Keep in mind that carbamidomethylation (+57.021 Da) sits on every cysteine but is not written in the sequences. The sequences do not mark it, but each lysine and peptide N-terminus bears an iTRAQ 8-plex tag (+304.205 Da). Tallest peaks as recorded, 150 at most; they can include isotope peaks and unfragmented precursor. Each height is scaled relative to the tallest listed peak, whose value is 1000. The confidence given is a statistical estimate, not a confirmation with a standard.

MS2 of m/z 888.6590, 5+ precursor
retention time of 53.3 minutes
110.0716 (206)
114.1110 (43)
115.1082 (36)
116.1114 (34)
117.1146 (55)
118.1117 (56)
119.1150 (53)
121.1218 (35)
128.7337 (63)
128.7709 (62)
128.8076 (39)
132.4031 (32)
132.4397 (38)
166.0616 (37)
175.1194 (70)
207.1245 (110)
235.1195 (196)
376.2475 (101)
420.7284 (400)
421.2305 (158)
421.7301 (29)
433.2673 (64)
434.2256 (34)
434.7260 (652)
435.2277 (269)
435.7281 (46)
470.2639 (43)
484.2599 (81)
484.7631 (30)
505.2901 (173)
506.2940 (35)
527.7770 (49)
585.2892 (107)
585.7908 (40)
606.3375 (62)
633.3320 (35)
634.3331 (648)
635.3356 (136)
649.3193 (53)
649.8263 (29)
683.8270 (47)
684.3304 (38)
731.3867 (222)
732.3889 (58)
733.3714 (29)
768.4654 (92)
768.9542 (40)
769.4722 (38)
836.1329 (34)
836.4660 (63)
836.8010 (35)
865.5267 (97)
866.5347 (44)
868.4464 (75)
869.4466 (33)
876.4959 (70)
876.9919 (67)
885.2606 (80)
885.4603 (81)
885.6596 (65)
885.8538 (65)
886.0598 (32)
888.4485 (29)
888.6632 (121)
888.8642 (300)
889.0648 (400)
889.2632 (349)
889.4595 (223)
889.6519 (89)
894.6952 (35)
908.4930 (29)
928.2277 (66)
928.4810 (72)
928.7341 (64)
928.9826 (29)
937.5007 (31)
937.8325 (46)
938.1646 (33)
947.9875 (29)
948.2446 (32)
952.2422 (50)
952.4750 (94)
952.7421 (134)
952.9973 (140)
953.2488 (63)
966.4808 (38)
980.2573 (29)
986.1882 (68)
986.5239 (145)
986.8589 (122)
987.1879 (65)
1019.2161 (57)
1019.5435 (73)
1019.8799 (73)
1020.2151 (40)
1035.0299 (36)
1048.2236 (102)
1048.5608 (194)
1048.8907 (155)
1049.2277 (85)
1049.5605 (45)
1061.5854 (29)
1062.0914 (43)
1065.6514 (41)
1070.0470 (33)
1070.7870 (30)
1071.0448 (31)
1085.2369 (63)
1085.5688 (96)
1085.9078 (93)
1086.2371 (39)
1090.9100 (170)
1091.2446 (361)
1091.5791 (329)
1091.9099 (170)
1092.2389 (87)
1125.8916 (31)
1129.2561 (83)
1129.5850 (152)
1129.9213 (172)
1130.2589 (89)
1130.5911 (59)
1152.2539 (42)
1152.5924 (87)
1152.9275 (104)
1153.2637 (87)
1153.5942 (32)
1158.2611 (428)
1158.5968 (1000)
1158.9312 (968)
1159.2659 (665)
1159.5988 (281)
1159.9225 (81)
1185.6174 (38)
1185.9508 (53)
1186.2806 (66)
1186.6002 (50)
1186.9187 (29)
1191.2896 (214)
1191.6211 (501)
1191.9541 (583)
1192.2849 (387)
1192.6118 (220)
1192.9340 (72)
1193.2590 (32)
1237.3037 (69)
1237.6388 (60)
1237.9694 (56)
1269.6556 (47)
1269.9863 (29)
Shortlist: {"AEEPHVSDQSVFSSEREVLQESERSQVISPPLAQAIR": 0.99}
Mods: only the fixed ones; Explained intensity: 75%; Bonds covered: 18 of 36; Protein match: Solute carrier family 25 member 3 (Tmpo, A0A8I6AFR4)
Peak identities: 110.07 immonium H, 114.11 reporter ion, 115.11 reporter ion, 116.11 reporter ion, 117.11 reporter ion, 118.11 reporter ion, 119.12 reporter ion, 121.12 reporter ion, 175.12 y1, 207.12 int PH-CO, 235.12 int PH, 376.25 b1, 433.27 y8++, 434.73 b5++, 435.23 b5++ 13C, 435.73 b5++ 13C2, 470.26 int EVLQ, 484.26 b6++, 484.76 b6++ 13C, 505.29 b2, 506.29 b2 13C, 527.78 b7++, 585.29 b8++, 585.79 b8++ 13C, 606.34 a3, 634.33 b3, 635.34 b3 13C, 649.32 b9++, 649.83 b9++ 13C, 683.83 b10-H2O++, 684.33 b10-H2O++ 13C, 731.39 b4, 732.39 b4 13C, 733.37 b11-H2O++, 768.47 y7, 769.47 y7 13C, 836.13 y22+++, 836.47 y22+++ 13C, 836.80 y22+++ 13C2, 865.53 y8, 866.53 y8 13C, 868.45 b5, 869.45 b5 13C, 876.50 y16++, 876.99 y16++ 13C, 885.26 precursor-NH3^5, 885.46 precursor-NH3^5 13C, 885.66 precursor-NH3^5 13C2, 885.85 precursor-NH3^5 13C3, 888.66 precursor^5, 888.86 precursor^5 13C, 889.06 precursor^5 13C2, 889.26 precursor^5 13C3, 986.19 y26+++, 986.52 y26+++ 13C, 986.86 y26+++ 13C2, 987.19 y26+++ 13C3, 1019.22 y27+++, 1019.54 y27+++ 13C, 1019.88 y27+++ 13C2, 1020.22 y27+++ 13C3, 1048.22 y28+++, 1048.56 y28+++ 13C, 1048.89 y28+++ 13C2, 1049.23 y28+++ 13C3, 1061.59 y19++, 1062.09 y19++ 13C, 1065.65 y10, 1090.91 y29+++, 1091.24 y29+++ 13C, 1091.58 y29+++ 13C2, 1091.91 y29+++ 13C3, 1129.26 y30+++, 1129.59 y30+++ 13C, 1129.92 y30+++ 13C2, 1130.26 y30+++ 13C3, 1158.26 y31+++, 1158.60 y31+++ 13C, 1158.93 y31+++ 13C2, 1159.27 y31+++ 13C3, 1191.29 y32+++, 1191.62 y32+++ 13C, 1191.95 y32+++ 13C2, 1192.28 y32+++ 13C3

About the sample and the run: Species of origin: Rattus rattus. Recorded for this sample: material: INS-1E insulinoma cells; strain: INS-1E. Cleavage enzyme: trypsin. MS2 spectra: HCD, acquired on LTQ Orbitrap Velos.